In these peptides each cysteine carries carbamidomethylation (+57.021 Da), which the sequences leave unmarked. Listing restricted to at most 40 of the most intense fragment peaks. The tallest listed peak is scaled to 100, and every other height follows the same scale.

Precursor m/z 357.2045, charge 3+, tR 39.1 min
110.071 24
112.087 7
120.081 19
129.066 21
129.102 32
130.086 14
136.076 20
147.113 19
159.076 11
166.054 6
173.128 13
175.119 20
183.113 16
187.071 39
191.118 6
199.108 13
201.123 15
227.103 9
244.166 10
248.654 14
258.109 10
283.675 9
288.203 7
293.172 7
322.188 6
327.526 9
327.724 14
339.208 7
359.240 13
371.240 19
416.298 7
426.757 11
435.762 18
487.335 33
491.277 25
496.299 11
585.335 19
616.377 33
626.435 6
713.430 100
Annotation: 147.113 y1 | 416.298 y3 | 487.335 y4 | 616.377 y5 | 713.430 y6 | 129.066 b2 | 258.109 b3 | 129.102 y1-H2O | 130.086 y1-NH3 | 112.087 imm. R-NH3
Putative IDs:
1. AGEVPEAIRK - 0.99
Mods: none
Calculated mass: 1068.5928 Da
Precursor error: -1.0 ppm
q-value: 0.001
Precursor neutral mass: 1068.592 Da
Residues the ladder does not order: A1-G2, I8-R9

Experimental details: Peptides were produced with trypsin as the protease. Instrument and fragmentation method: Orbitrap Exploris 480, HCD.